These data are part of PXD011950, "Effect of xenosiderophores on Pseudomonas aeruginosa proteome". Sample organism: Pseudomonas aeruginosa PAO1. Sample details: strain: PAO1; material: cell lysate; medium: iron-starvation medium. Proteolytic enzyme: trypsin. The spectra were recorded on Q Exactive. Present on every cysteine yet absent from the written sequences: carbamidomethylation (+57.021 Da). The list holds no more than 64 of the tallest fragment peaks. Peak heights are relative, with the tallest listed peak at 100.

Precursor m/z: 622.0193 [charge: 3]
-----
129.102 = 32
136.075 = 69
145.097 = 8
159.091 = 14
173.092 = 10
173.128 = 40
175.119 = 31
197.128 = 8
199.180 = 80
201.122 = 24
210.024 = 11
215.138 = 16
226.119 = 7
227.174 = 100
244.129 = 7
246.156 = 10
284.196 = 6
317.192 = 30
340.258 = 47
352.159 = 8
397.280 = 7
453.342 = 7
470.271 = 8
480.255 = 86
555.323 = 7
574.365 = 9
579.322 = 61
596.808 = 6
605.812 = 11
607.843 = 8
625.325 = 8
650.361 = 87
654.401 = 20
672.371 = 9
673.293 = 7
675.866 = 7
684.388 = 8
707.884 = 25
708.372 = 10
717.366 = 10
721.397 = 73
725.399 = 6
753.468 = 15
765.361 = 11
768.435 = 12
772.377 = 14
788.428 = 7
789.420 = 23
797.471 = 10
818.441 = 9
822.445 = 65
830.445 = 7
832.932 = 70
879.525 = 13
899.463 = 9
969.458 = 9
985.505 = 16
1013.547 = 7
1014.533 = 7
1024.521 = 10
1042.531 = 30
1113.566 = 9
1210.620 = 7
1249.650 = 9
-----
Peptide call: LIILGSGPAGYTAAVYAAR - highly likely
Mods: none
Formula: C86H138N22O24
Monoisotopic mass: 1863.0254 Da
Mass error: +5.7 ppm
Cleavages seen: 15 of 18
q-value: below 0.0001
Protein's organism: Pseudomonas aeruginosa
Measured neutral mass: 1863.036 Da
Order not fixed by the main ion series: G5-G7
Fragment matches:
-----
129.102 = 32 "unknown"
136.075 = 69 "Y immonium"
145.097 = 8 "TA-CO internal"
159.091 = 14 "unknown"
173.092 = 10 "TA internal"
173.128 = 40 "unknown"
175.119 = 31 "y1+"
197.128 = 8 "unknown"
199.180 = 80 "a2+"
201.122 = 24 "unknown"
210.024 = 11 "unknown"
215.138 = 16 "unknown"
226.119 = 7 "GPA internal"
227.174 = 100 "b2+"
244.129 = 7 "TAA internal"
246.156 = 10 "y2+"
284.196 = 6 "ILG internal"
317.192 = 30 "y3+"
340.258 = 47 "b3+"
352.159 = 8 "unknown"
397.280 = 7 "IILG internal"
453.342 = 7 "b4+"
470.271 = 8 "unknown"
480.255 = 86 "y4+"
555.323 = 7 "unknown"
574.365 = 9 "unknown"
579.322 = 61 "y5+"
596.808 = 6 "y12-H2O++"
605.812 = 11 "y12++"
607.843 = 8 "unknown"
625.325 = 8 "y13-H2O++"
650.361 = 87 "y6+"
654.401 = 20 "unknown"
672.371 = 9 "unknown"
673.293 = 7 "unknown"
675.866 = 7 "unknown"
684.388 = 8 "unknown"
707.884 = 25 "unknown"
708.372 = 10 "unknown"
717.366 = 10 "unknown"
721.397 = 73 "y7+"
725.399 = 6 "unknown"
753.468 = 15 "unknown"
765.361 = 11 "unknown"
768.435 = 12 "unknown"
772.377 = 14 "unknown"
788.428 = 7 "unknown"
789.420 = 23 "unknown"
797.471 = 10 "unknown"
818.441 = 9 "unknown"
822.445 = 65 "y8+"
830.445 = 7 "unknown"
832.932 = 70 "unknown"
879.525 = 13 "b10+"
899.463 = 9 "unknown"
969.458 = 9 "unknown"
985.505 = 16 "y9+"
1013.547 = 7 "unknown"
1014.533 = 7 "unknown"
1024.521 = 10 "y10-H2O+"
1042.531 = 30 "y10+"
1113.566 = 9 "y11+"
1210.620 = 7 "y12+"
1249.650 = 9 "unknown"
-----